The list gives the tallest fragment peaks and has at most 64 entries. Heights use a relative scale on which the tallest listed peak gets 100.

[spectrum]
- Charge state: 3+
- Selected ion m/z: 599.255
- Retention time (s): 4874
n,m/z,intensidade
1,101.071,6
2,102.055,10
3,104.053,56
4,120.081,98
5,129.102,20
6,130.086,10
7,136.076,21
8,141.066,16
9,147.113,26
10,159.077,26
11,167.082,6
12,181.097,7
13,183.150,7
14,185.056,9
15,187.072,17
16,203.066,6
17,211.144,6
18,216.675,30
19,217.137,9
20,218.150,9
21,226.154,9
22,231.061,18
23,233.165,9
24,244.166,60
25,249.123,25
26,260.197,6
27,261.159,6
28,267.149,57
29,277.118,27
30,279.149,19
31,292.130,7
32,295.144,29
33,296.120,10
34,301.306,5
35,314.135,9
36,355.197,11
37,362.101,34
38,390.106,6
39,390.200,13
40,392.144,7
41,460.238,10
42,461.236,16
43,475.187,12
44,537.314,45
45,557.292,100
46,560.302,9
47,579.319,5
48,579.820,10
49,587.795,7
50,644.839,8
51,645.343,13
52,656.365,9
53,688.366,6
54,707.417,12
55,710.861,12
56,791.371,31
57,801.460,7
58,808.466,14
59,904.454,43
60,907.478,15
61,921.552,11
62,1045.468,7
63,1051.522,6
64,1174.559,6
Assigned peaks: 147.113 -> y1 | 244.166 -> y2 | 460.238 -> y4 | 557.292 -> y5 | 279.149 -> y5++ | 656.365 -> y6 | 1045.468 -> y10 | 231.061 -> b2 | 362.101 -> b3 | 475.187 -> b4 | 129.102 -> y1-H2O | 130.086 -> y1-NH3 | 226.154 -> y2-H2O | 355.197 -> y3-H2O | 203.066 -> a2 | 233.165 -> internal IF-CO | 249.123 -> internal FE-CO | 261.159 -> internal IF | 277.118 -> internal FE | 314.135 -> internal PSE | 390.106 -> internal DCGN | 390.200 -> internal IFE | 392.144 -> internal FED | 102.055 -> Imm-E | 104.053 -> Imm-M | 120.081 -> Imm-F
Sequence: DDMIFEDCGNVPSEPK, high, 99%
Modified residues: none
Molecular formula: C75H114N18O29S2
Intensity explained: 52%
Bond coverage: 9 of 15
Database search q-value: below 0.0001
Protein: Sodium/potassium-transporting ATPase subunit beta-1 (Atp1b1, P14094)
Neutral mass: 1794.743 Da
Residues whose order the peaks leave open: F5-E6, D7-N10, S13-E14

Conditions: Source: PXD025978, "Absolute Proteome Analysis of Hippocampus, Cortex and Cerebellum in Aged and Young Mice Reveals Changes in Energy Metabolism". Species of origin: Mus musculus. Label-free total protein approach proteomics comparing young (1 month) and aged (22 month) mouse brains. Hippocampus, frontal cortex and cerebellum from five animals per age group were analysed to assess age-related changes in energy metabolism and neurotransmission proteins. Sample details: strain: C57BL/10J; extract: SDS lysate, MED FASP LysC and trypsin digest. Proteins were digested with trypsin. The measurements used Q Exactive HF as the mass spectrometer and HCD for fragmentation.